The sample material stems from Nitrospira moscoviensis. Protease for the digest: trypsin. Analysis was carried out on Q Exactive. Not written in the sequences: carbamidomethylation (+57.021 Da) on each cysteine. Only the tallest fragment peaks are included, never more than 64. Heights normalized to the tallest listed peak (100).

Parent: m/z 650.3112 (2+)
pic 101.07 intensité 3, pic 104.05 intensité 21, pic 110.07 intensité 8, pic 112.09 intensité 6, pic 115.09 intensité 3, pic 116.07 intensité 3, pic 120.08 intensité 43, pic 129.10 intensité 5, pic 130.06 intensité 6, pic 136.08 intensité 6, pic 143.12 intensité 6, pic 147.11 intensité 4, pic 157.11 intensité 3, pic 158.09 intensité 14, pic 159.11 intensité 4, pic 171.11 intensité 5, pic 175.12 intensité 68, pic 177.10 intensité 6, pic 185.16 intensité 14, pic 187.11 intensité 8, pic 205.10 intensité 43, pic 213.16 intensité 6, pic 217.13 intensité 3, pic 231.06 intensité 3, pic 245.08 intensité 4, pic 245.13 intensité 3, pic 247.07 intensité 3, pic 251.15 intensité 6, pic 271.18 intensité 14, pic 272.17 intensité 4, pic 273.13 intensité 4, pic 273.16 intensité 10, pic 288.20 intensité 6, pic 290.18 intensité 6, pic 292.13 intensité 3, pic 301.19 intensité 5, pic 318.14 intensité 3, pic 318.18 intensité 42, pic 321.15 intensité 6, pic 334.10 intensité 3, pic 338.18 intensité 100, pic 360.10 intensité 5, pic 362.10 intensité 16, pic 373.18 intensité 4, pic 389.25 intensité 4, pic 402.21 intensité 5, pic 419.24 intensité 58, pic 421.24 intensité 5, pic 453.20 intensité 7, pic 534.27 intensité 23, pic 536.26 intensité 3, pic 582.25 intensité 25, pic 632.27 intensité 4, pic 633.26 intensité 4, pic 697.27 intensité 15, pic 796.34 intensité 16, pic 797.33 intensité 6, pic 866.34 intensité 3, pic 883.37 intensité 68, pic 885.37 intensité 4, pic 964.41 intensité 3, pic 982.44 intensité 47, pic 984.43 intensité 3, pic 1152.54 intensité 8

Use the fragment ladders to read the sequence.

Precursor m/z 650.3112, charge 2+, neutral mass 1298.608 Da.

y series read C-terminus first; origin at water plus a proton (19.018):
y1 175.12: +156.10 = R
y2 338.18: +163.06 = Y
y3 453.20: +115.02 = D
y4 582.25: +129.05 = E
y5 697.27: +115.02 = D
y6 796.34: +99.07 = V
y7 883.37: +87.03 = S
y8 982.44: +99.07 = V
y10 1152.54: +170.10 = maybe A + V, or G + L/I; order not shown
The gap from the last y ion to the whole peptide (MH+) is 147.08, which corresponds to F

Start at 1.007 (a proton) and follow the b series from the N-terminus:
b2 205.10: +204.09 = maybe F + G; order not shown
b3 318.18: +113.08 = L/I

Given the precursor mass, the b ion at 205.10 and the y ion at 1152.54 break bonds that are 57.02 apart: G

Matched peptide: FGIVSVDEDYR. Calculated mass: 1298.614 Da. Telling L from I takes more than these masses.

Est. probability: 99%
Fragment matches:
175.12,y1
338.18,y2
453.20,y3
582.25,y4
697.27,y5
796.34,y6
883.37,y7
982.44,y8
1152.54,y10
205.10,b2
318.18,b3
157.11,y1-H2O
158.09,y1-NH3
321.15,y2-NH3
866.34,y7-NH3
177.10,a2
290.18,a3
143.12,internal GI-CO
159.11,internal VS-CO
171.11,internal GI
185.16,internal IV-CO
187.11,internal VS
213.16,internal IV
245.08,internal DE
360.10,internal DED
112.09,imm(R-NH3)
120.08,imm(F)
136.08,imm(Y)